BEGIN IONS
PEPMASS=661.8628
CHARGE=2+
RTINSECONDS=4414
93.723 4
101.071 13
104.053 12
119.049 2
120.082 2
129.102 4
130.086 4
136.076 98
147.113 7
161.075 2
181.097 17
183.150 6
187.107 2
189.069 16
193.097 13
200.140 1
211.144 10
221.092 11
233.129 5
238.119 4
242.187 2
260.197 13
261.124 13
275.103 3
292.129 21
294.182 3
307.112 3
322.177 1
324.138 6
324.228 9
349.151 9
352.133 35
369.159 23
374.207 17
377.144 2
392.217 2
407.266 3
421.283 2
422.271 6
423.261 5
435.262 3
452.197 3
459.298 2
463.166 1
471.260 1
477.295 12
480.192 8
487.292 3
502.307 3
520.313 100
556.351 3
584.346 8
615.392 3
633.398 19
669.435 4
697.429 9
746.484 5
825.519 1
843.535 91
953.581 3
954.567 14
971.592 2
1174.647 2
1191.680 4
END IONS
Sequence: MGYQPILPYLK (near certain, 99%)
Mods: none; Chemical formula: C64H99N13O15S; Monoisotopic mass: 1321.7104 Da; Precursor mass error: +0.5 ppm; Backbone bonds with an ion: 10 of 10; Source protein: Endopeptidase PepO (pepO, D8DUH8); Protein's organism: Segatella baroniae; Precursor neutral mass: 1321.711 Da; Order not shown by the fragments: none
Interpreted peaks:
520.31,y4
136.08,imm. Y
843.54,y7
352.13,b3
292.13,int. YQ
633.40,y5
374.21,int. LPY
189.07,b2
954.57,y8-NH3
260.20,y2
193.10,int. GY-CO
101.07,imm. Q
261.12,int. PY
104.05,imm. M
221.09,int. GY
211.14,int. PI
697.43,int. PILPYL
349.15,int. GYQ
324.23,int. PIL
480.19,b4
584.35,int. PILPY
147.11,y1
324.14,a3
422.27,y7++
183.15,int. PI-CO
746.48,y6
233.13,int. PY-CO
423.26,y3
1191.68,y10
130.09,y1-NH3
129.10,y1-H2O
502.31,y4-H2O
487.29,int. ILPY
452.20,a4
242.19,y2-H2O
971.59,y8
161.08,a2
421.28,int. PILP
1174.65,y10-NH3
463.17,b4-NH3

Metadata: In terms of species, the sample is from Segatella baroniae B14. Sample details: strain: B14; material: cells; medium: M2-B. The peptides come from proteins digested with trypsin. Fragmentation by HCD; spectra measured on Q Exactive HF.